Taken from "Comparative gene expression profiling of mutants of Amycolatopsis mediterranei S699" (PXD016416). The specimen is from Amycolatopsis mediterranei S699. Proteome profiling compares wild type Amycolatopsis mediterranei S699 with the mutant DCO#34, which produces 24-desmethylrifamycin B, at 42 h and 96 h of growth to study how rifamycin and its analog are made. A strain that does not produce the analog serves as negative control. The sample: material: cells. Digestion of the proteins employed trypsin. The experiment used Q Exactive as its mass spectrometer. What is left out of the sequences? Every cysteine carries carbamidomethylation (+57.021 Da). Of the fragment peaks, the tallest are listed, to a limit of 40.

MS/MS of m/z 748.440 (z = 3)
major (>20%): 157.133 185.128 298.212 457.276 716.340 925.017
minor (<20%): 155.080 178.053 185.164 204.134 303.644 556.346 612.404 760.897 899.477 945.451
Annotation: {"y2+ +GK": 204.13, "y5+ +PGV": 457.28, "y6+ +V": 556.35, "y9+ +VED": 899.48, "b2+ +IA": 185.13, "b3+ +L": 298.21, "a2+": 157.13, "internal PG": 155.08}
First choice: IALVTLLAEGHLLVEDVPGVGK (fairly confident)
Modified residues: none
Monoisotopic mass: 2242.2937 Da
Intensity explained: 68%
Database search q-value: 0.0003
Protein match: MoxR-like ATPase (RAM_32145, A0A9R0P2F0)
Residues: 30-51
Measured neutral mass: 2242.298 Da